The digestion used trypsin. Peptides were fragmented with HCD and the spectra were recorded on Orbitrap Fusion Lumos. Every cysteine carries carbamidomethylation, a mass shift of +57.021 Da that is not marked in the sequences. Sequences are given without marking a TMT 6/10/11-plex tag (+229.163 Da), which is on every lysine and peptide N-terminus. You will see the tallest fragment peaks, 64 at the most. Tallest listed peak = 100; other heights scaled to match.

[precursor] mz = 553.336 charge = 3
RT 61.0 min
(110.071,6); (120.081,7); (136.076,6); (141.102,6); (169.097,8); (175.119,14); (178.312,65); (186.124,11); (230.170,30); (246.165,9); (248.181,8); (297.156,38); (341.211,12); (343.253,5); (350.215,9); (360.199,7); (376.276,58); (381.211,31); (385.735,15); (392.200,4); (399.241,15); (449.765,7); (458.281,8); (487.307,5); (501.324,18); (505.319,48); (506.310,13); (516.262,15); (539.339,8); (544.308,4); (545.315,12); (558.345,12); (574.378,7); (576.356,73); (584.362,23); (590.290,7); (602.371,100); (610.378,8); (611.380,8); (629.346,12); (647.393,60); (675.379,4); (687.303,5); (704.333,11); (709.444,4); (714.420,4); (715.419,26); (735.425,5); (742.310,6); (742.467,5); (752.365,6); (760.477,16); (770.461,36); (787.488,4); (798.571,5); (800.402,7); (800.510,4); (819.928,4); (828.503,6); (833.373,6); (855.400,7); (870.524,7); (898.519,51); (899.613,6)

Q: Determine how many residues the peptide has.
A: Number of residues: 12.

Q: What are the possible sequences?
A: TGLTPAQLAAEK
Certainty: 99%
Competing matches: none

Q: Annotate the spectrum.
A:
- b4, 602.371
- y3, 576.356
- y4, 647.393
- y1, 376.276
- b7, 898.519
- y2, 505.319
- internal PAQ, 297.156
- b6, 770.461
- intact tag, 230.170
- b4-H2O, 584.362
- b3, 501.324
- y5, 760.477
- y3-H2O, 558.345
- internal PA, 169.097
- a4, 574.378
- y6-H2O, 870.524
- internal PA-CO, 141.102
- y5-H2O, 742.467
- y2-H2O, 487.307

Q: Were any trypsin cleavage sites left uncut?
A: Count: 0.

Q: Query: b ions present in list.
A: b3, b4, b6 and b7.

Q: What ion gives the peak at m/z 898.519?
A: m/z 898.519, ion b7, the first 7 residues (TGLTPAQ), charge 1+.

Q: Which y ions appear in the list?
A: y1, y2, y3, y4 and y5.